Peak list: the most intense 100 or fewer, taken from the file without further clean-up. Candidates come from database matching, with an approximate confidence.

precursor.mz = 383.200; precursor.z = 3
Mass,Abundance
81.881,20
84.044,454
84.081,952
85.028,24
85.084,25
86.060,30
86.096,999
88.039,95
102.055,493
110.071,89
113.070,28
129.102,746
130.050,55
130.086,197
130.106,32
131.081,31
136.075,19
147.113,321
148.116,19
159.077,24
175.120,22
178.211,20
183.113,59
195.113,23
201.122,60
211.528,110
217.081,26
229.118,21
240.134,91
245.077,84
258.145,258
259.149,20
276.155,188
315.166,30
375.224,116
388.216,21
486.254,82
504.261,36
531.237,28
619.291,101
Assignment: LKGTEDEVEK (90%)
PTMs: none
Elemental formula: C48H82N12O20
Theoretical neutral mass: 1146.5768 Da
Explained intensity: 85%
Backbone bonds with an ion: 5 of 9
Measured neutral mass: 1146.578 Da
Fragment matches: 84.044 imm(E-H2O), 84.081 imm(K-NH3), 85.084 imm(K-NH3) M+1, 86.096 imm(L/I), 88.039 imm(D), 102.055 imm(E), 129.102 y1-H2O, 130.086 y1-NH3, 130.106 y1-H2O M+1, 147.113 y1, 148.116 y1 M+1, 258.145 y2-H2O, 259.149 y2-H2O M+1, 276.155 y2, 375.224 y3, 486.254 y4-H2O, 504.261 y4, 619.291 y5

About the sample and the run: The sample is from Homo sapiens. Sample details: material: left anterior descending coronary artery, proximal segment. Proteolysis was carried out with trypsin. Recorded with HCD fragmentation (instrument: Q Exactive HF).